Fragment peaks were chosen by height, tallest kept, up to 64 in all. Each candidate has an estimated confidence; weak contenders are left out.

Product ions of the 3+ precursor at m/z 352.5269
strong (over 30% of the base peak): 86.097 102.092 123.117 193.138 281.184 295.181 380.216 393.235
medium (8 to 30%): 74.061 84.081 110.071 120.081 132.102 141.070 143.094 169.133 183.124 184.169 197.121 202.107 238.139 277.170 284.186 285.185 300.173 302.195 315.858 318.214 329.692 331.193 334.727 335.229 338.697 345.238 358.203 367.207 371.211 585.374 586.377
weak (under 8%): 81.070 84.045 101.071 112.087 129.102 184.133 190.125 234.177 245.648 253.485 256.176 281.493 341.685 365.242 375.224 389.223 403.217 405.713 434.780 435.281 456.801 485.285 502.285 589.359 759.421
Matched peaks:
86.097: imm(L/I)
393.235: b3+
380.216: b7-H2O++
295.181: b5++
110.071: imm(H)
132.102: y1+
329.692: b6-H2O++
338.697: b6++
331.193: precursor-CH4SO+++
120.081: b2-NH3++
197.121: b3++
74.061: imm(T)
256.176: b2+
375.224: b3-H2O+
365.242: a3+
403.217: y4-CH4SO+
389.223: b7++
589.359: b5+
245.648: b4++
502.285: y5-CH4SO+
112.087: imm(R-NH3)
759.421: b7-H2O+
Candidates:
  RVHPVSTM(ox)I (near certain)
Molecular formula: C45H78N14O13S | Theoretical neutral mass: 1054.5594 Da | Mass error: -0.5 ppm | Matched intensity: 40% | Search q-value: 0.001

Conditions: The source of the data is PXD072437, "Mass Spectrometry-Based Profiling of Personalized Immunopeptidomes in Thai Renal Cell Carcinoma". The sample originates from Homo sapiens. Conditions of this sample: material: kidney tumour tissue; clinical group: renal cell carcinoma; extract: HLA class I immunopeptides (W6/32 immunoprecipitation); fraction: 2. The spectra come from peptides that were not subjected to protease digestion. Acquisition was done on Q Exactive HF.